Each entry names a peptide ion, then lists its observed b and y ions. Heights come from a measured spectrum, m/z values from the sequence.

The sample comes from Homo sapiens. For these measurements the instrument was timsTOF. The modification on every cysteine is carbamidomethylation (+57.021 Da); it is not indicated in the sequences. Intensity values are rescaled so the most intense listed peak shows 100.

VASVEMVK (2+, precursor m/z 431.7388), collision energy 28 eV
357.213, 73 (b4)
377.222, 87 (y3)
486.256, 58 (b5)
506.264, 61 (y4)
605.333, 12 (y5)
617.296, 54 (b6)
692.365, 69 (y6)
763.402, 100 (y7)

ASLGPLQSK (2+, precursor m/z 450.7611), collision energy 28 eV
234.145, 42 (y2)
362.203, 52 (y3)
475.287, 49 (y4)
572.340, 76 (y5)
629.362, 100 (y6)
742.446, 37 (y7)
829.478, 47 (y8)

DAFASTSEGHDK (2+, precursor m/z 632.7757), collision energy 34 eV
262.140, 30 (y2)
334.140, 31 (b3)
399.199, 26 (y3)
405.177, 50 (b4)
456.220, 15 (y4)
492.209, 15 (b5)
585.263, 10 (y5)
672.295, 100 (y6)
773.342, 43 (y7)
860.374, 78 (y8)
931.412, 90 (y9)
1078.480, 42 (y10)
1118.438, 19 (b11)

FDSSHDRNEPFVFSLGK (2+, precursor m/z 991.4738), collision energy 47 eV
317.218, 65 (y3)
404.250, 100 (y4)
551.319, 62 (y5)
650.387, 47 (y6)
689.253, 94 (b6)
894.508, 71 (y8)
1088.439, 55 (b9)
1293.695, 35 (y11)

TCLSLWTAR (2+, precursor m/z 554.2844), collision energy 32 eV
262.086, 19 (b2)
462.202, 20 (b4)
533.283, 44 (y4)
575.286, 48 (b5)
646.367, 54 (y5)
733.399, 100 (y6)
846.483, 71 (y7)
1006.514, 16 (y8)

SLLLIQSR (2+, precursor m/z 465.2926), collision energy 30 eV
262.151, 15 (y2)
314.207, 17 (b3)
390.210, 2 (y3)
503.294, 29 (y4)
616.378, 100 (y5)
729.462, 51 (y6)
842.546, 9 (y7)

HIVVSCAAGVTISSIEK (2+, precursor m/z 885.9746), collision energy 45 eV
350.219, 100 (b3)
449.287, 22 (b4)
476.271, 48 (y4)
536.319, 40 (b5)
563.304, 48 (y5)
696.350, 23 (b6)
767.387, 26 (b7)
777.435, 12 (y7)
838.424, 77 (b8)
895.445, 14 (b9)
933.525, 14 (y9)
1004.562, 43 (y10)
1075.599, 30 (y11)
1095.562, 37 (b11)
1235.630, 34 (y12)
1322.662, 44 (y13)
1421.730, 40 (y14)

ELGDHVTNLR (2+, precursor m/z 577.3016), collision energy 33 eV
288.203, 68 (y2)
402.246, 24 (y3)
415.182, 10 (b4)
503.294, 82 (y4)
552.241, 68 (b5)
602.362, 100 (y5)
651.310, 41 (b6)
739.421, 41 (y6)
752.357, 23 (b7)
854.448, 55 (y7)
866.400, 44 (b8)
911.469, 60 (y8)
979.484, 19 (b9)

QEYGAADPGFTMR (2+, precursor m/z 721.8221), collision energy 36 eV
407.207, 24 (y3)
478.193, 16 (b4)
554.276, 26 (y4)
620.267, 8 (b6)
708.350, 59 (y6)
823.377, 47 (y7)
894.414, 100 (y8)
965.451, 16 (y9)
1022.472, 17 (y10)
1185.536, 18 (y11)

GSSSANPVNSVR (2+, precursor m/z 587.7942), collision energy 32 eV
361.219, 31 (y3)
475.262, 38 (y4)
574.331, 21 (y5)
671.383, 100 (y6)
785.426, 57 (y7)
856.464, 31 (y8)
943.496, 27 (y9)

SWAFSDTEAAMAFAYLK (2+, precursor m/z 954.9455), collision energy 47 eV
274.119, 77 (b2)
345.156, 100 (b3)
423.260, 32 (y3)
492.224, 14 (b4)
641.366, 9 (y5)
694.283, 21 (b6)
712.403, 22 (y6)
795.331, 31 (b7)
843.443, 27 (y7)
914.480, 26 (y8)
924.373, 28 (b8)
985.518, 24 (y9)
995.411, 17 (b9)
1066.448, 14 (b10)
1114.560, 19 (y10)
1215.608, 9 (y11)
1268.525, 43 (b12)
1417.667, 14 (y13)